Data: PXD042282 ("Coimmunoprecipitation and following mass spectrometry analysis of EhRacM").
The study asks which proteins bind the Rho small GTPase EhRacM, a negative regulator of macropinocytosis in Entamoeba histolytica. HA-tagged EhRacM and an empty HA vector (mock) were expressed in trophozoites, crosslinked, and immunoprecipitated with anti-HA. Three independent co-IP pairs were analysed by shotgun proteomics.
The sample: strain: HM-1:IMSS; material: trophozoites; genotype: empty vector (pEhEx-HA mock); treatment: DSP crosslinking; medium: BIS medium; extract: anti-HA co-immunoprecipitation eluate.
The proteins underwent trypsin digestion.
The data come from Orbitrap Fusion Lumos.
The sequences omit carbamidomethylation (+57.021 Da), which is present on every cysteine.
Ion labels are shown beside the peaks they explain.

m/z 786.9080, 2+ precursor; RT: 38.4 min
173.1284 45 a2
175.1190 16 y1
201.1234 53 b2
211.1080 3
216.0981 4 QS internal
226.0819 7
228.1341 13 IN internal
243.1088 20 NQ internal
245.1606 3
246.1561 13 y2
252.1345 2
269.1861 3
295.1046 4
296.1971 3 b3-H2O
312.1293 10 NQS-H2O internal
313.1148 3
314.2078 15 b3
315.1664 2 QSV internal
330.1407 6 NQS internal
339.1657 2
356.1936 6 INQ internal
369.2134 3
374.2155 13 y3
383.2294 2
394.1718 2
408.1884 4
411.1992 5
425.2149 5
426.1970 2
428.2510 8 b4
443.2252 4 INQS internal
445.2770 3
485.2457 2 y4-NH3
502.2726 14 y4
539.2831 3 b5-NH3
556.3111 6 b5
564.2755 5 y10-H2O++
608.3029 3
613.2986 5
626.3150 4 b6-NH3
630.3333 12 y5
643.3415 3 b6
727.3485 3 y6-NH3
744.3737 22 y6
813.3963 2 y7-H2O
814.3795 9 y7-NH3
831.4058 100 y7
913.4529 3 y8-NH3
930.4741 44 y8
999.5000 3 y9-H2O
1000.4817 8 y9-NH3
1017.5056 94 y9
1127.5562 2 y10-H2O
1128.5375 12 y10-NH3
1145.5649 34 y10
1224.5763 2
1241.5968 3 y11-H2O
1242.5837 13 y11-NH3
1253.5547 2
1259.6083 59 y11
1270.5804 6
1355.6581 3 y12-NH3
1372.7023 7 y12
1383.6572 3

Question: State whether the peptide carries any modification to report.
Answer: No modifications to list.

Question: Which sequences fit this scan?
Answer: SLINQSVSNQQQAR (firm)